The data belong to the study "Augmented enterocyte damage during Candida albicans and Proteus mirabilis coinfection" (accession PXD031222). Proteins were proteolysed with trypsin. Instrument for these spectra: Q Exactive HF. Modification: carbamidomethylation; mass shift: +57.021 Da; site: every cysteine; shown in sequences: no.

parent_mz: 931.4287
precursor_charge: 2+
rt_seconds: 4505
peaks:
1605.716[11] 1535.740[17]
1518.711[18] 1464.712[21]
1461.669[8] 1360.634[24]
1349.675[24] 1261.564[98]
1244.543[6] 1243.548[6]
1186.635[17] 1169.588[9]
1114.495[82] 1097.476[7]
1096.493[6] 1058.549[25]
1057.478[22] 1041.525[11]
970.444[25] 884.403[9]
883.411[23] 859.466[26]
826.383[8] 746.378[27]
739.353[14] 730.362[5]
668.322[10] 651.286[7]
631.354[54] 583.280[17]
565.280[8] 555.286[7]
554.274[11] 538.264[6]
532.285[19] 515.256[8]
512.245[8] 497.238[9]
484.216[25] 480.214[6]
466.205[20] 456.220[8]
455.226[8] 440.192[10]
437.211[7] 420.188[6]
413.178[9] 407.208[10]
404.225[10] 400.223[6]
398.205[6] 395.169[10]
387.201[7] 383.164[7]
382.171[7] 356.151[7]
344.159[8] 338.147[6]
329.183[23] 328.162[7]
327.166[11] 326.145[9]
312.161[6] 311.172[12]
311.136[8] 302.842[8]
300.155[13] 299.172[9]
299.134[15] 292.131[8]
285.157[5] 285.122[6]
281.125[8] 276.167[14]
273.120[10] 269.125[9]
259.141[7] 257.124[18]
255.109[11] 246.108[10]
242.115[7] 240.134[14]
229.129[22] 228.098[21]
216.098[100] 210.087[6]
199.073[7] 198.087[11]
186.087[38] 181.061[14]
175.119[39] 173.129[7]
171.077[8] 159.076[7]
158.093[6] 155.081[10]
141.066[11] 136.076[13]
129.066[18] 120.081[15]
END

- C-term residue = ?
  Arginine, i.e. R.

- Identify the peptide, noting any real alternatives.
  * GAGASGTVFGSSGSANFMTR | 99%

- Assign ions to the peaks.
  120.081 Imm-F, 129.066 b(2), 141.066 internal AS-H2O, 158.093 a(3), 159.076 internal AS, 175.119 y(1), 186.087 b(3), 198.087 internal GAS-H2O, 216.098 internal GAS, 228.098 internal SGT-H2O, 229.129 a(4), 246.108 internal SGT, 255.109 internal SAN-H2O, 257.124 b(4), 259.141 y(2)-NH3, 273.120 internal SAN, 276.167 y(2), 292.131 internal FGS, 326.145 b(5)-H2O, 344.159 b(5), 383.164 b(6)-H2O, 407.208 y(3), 420.188 internal SANF, 484.216 b(7)-H2O, 554.274 y(4), 583.280 b(8)-H2O, 651.286 y(5)-NH3, 668.322 y(5), 730.362 b(9)-H2O, 739.353 y(6), 826.383 y(7), 883.411 y(8), 970.444 y(9), 1057.478 y(10), 1096.493 y(11)-H2O, 1097.476 y(11)-NH3, 1114.495 y(11), 1243.548 y(12)-H2O, 1244.543 y(12)-NH3, 1261.564 y(12), 1360.634 y(13), 1461.669 y(14), 1518.711 y(15), 1605.716 y(16)

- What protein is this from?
  Protein-export membrane protein SecG (secG, B4F2B6, Proteus mirabilis), residues 35 to 54.